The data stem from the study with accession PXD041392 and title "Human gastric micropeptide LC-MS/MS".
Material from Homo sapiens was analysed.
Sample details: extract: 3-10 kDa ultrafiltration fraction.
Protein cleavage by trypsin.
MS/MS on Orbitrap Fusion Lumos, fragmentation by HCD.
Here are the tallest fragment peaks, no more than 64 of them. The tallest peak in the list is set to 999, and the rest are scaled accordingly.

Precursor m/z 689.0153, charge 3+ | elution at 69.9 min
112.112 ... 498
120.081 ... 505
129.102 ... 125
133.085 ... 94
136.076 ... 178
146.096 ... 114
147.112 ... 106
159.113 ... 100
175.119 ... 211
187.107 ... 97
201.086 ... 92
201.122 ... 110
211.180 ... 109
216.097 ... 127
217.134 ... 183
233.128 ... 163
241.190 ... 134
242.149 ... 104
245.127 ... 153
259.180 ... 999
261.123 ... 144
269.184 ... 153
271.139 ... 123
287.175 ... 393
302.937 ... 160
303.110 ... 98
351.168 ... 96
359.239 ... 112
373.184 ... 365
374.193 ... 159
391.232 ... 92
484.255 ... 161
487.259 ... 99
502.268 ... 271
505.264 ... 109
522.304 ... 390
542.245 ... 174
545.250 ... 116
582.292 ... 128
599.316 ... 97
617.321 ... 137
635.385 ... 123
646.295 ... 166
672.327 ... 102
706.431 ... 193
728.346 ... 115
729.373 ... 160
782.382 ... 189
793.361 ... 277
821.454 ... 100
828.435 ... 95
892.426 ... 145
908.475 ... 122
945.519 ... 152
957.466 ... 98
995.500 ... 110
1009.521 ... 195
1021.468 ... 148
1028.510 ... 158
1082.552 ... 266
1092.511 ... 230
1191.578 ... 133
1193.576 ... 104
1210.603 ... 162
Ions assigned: 147.11 is y1 +K; 351.17 is y3 +M(ox)G; 545.25 is y5 +GH; 646.30 is y6 +T; 793.36 is y7 +F; 892.43 is y8 +V; 1021.47 is y9 +E; 1092.51 is y10 +A; 1191.58 is y11 +V; 782.38 is y14^2 +PFQ; 287.18 is b2 +(+26)-FL; 502.27 is b4 +SQ; 599.32 is b5 +P; 129.10 is y1-18; 187.11 is y2-17; 828.44 is y8-64; 1028.51 is y10-64; 484.26 is b4-18; 582.29 is b5-17; 146.10 is a1; 259.18 is a2; 201.09 is int(AE); 201.12 is int(LS); 216.10 is int(SQ); 217.13 is int(PF-28); 245.13 is int(PF); 373.18 is int(QPF); 120.08 is F immonium
Proposed peptide: (+26)-FLSQPFQVAEVFTGHM(ox)GK
How sure: fairly high, 85%
PTMs: an acetaldehyde adduct on the N-terminus and oxidation on M16
Theoretical neutral mass: 2064.0139 Da
Precursor error: +4.9 ppm
Residues the ladder does not order: F1-L2, S3-Q4, F6-Q7, G14-H15, M16-G17